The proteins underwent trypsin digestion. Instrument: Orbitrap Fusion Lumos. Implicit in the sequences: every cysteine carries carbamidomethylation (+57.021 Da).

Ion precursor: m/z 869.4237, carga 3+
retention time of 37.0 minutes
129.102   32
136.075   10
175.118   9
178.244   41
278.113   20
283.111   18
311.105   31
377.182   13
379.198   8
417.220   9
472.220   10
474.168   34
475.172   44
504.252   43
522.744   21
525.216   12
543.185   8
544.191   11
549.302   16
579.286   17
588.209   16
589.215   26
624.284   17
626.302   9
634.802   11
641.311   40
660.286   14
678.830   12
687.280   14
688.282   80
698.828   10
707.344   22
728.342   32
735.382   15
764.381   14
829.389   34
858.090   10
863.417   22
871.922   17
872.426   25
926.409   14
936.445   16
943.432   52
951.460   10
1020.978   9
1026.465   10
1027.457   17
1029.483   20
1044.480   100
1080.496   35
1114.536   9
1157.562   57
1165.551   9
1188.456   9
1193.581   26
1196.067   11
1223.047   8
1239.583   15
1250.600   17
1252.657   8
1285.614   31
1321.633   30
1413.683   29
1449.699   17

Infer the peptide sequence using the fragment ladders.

Precursor record: m/z 869.4237 | charge 3+ | neutral mass 2605.249 Da.

Start at 19.018 (water plus a proton) and follow the y series from the C-terminus:
y1 175.118: +156.100 = R
y3 417.220: +242.102 = a gap (could be N + Q, in either order)
y4 504.252: +87.032 = S
y5 641.311: +137.059 = H
y6 728.342: +87.031 = S
y7 829.389: +101.047 = T
y8 943.432: +114.043 = N
y9 1044.480: +101.048 = T
y10 1157.562: +113.082 = L/I
y11 1285.614: +128.052 = Q
y ion 1413.683: +128.069 = a gap (could be Q, or A + G, in either order)
The gap from the last y ion to the whole peptide (MH+) is 1192.57, which corresponds to a gap of unknown composition

Beginning at a proton (1.007), read the b ions from the N-terminus:
b ion 379.198: +378.191 = a gap of unknown composition
b ion 549.302: +170.104 = a gap (could be A + V, or G + L/I, in either order)
b ion 735.382: +186.080 = W
b ion 951.460: +216.078 = a gap (could be D + T, or E + S, in either order)
b ion 1080.496: +129.036 = E
b ion 1193.581: +113.085 = L/I
b ion 1250.600: +57.019 = G
b ion 1321.633: +71.033 = A
b ion 1449.699: +128.066 = Q

That gives [378.191][170.104]W[216.078]ELGAQLTNTSHS[242.102]R; these steps do not settle the rest. I and L are not distinguished.

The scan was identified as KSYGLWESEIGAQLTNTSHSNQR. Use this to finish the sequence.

378.191 Da is KSY, whose residues add up to 378.190.
170.104 Da is GL, whose residues add up to 170.106.
216.078 Da is ES, whose residues add up to 216.075.
242.102 Da is NQ, whose residues add up to 242.102.
Its calculated mass is 2605.252 Da, and the precursor gives 2605.249.

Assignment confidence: confident, 99%
Fragment ions: y1 = 175.12, y3 = 417.22, y4 = 504.25, y5 = 641.31, y6 = 728.34, y7 = 829.39, y8 = 943.43, y8^2 = 472.22, y9 = 1044.48, y9^2 = 522.74, y10 = 1157.56, y10^2 = 579.29, y11 = 1285.61, y12^2 = 678.83, y13 = 1413.68, y13^2 = 707.34, y16^2 = 871.92, y17^2 = 936.45, y18^2 = 1029.48, y20^2 = 1114.54, y21^2 = 1196.07, y22^2 = 1239.58, b3 = 379.20, b5 = 549.30, b6 = 735.38, b8 = 951.46, b9 = 1080.50, b10 = 1193.58, b11 = 1250.60, b12 = 1321.63, b13 = 1449.70, y5-NH3 = 624.28, y8-NH3 = 926.41, y9-H2O = 1026.47, y9-NH3 = 1027.46, y11-NH3^2 = 634.80, y13-NH3^2 = 698.83, y18-NH3^2 = 1020.98, precursor-H2O^3 = 863.42, imm. Y = 136.08, y16^2 iso1 = 872.43